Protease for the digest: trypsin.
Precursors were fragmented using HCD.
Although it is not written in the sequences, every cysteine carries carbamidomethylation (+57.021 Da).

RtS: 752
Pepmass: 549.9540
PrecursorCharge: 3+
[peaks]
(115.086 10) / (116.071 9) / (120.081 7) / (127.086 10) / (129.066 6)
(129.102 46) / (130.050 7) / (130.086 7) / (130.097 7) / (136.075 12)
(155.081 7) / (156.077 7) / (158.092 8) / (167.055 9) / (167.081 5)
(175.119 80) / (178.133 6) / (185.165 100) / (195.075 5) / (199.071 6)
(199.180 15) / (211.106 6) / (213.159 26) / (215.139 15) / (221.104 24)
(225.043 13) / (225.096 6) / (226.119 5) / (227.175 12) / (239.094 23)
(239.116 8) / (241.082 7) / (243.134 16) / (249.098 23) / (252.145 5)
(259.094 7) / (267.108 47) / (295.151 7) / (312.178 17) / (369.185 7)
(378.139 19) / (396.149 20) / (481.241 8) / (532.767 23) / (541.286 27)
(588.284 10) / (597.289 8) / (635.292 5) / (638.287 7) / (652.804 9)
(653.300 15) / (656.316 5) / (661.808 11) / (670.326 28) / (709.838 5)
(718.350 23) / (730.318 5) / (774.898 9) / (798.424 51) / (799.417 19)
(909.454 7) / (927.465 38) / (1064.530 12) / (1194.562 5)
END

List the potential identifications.
VLLEEHEKETQHR, 99%

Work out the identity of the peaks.
y1-NH3 at 158.092; y1 at 175.119; a2 at 185.165; int LL-CO at 199.180; b2 at 213.159; int LE-CO at 215.139; int LL at 227.175; int EH-CO at 239.116; int EE-H2O at 241.082; int LE at 243.134; int EH-H2O at 249.098; int EE at 259.094; int EH at 267.108; y2-NH3 at 295.151; y2 at 312.178; int EEH-H2O at 378.139; int EEH at 396.149; y8^2+ at 532.767; y4 at 541.286; y9-H2O^2+ at 588.284; y9^2+ at 597.289; y10-H2O^2+ at 652.804; y5-NH3 at 653.300; y10^2+ at 661.808; y5 at 670.326; y11-NH3^2+ at 709.838; y11^2+ at 718.350; y12^2+ at 774.898; y6 at 798.424; y7-H2O at 909.454; y7 at 927.465; y8 at 1064.530

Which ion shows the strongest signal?
For m/z 185.165, the assignment is a2: the first 2 residues (VL), charge 1+, minus CO.

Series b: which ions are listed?
b2.

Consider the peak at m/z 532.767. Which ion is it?
The peak at m/z 532.767 is y8^2+: the last 8 residues (HEKETQHR), charge 2+.